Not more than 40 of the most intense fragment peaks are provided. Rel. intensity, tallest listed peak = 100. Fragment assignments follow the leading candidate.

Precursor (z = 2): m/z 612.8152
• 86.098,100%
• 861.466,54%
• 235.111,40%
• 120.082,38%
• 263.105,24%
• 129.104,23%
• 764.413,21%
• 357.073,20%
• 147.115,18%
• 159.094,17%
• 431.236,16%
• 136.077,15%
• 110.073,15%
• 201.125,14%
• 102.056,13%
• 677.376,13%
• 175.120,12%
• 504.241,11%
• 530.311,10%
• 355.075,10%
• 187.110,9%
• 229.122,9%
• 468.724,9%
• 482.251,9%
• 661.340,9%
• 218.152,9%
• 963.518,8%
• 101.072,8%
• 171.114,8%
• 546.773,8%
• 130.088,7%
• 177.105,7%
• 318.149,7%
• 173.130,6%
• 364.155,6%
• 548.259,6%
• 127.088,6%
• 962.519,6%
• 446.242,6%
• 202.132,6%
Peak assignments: {"175.12": "y1", "530.31": "y5", "677.38": "y6", "764.41": "y7", "861.47": "y8", "431.24": "y8^2", "962.52": "y9", "263.11": "b2", "364.16": "b3", "235.11": "a2", "171.11": "LG internal", "446.24": "FANL internal", "86.10": "immonium L/I", "120.08": "immonium F"}
Candidate: DFTPSFANLGR - secure
Elemental formula: C55H81N15O17
Theoretical neutral mass: 1223.5935 Da
Matched intensity: 56%
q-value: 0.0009
Protein: Eukaryotic translation initiation factor 4 gamma 1 (EIF4G1, Q04637)
Protein positions: 665-675
Organism: Homo sapiens
Neutral mass: 1223.616 Da
Residues the ladder does not order: D1-F2, A7-G10

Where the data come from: Material from Homo sapiens was analysed. Experimental condition: strain: HK-2; material: cells. Protease used: trypsin. How were the spectra acquired? On Q Exactive, using HCD.